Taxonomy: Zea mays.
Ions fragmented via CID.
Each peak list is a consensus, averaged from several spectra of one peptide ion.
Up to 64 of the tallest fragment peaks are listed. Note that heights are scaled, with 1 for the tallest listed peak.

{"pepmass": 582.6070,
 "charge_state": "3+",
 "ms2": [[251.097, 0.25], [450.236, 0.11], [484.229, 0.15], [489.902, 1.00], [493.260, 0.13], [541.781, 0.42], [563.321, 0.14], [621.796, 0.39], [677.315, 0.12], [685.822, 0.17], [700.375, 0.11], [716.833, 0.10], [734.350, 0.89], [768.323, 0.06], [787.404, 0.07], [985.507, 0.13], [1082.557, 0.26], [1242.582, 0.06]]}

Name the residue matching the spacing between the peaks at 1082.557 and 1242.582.
Measured gap 160.025 versus residue mass 160.031: a match to cysteine (C) with carbamidomethylation.

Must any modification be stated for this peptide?
Yes, carbamidomethylation on C5.

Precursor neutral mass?
A neutral mass of 1744.799 Da follows from (m/z − 1.00728) × 3.

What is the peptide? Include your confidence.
{"DYPQC[Carbamidomethyl]PPTSHLFQR": 0.99}

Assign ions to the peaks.
251.10: a(2)
450.24: y(3)
489.90: y(12)+++
493.26: y(8)++
541.78: y(9)++
563.32: y(4)
621.80: y(10)++
677.32: y(11)-NH3++
685.82: y(11)++
700.38: y(5)
734.35: y(12)++
787.40: y(6)
985.51: y(8)
1082.56: y(9)
1242.58: y(10)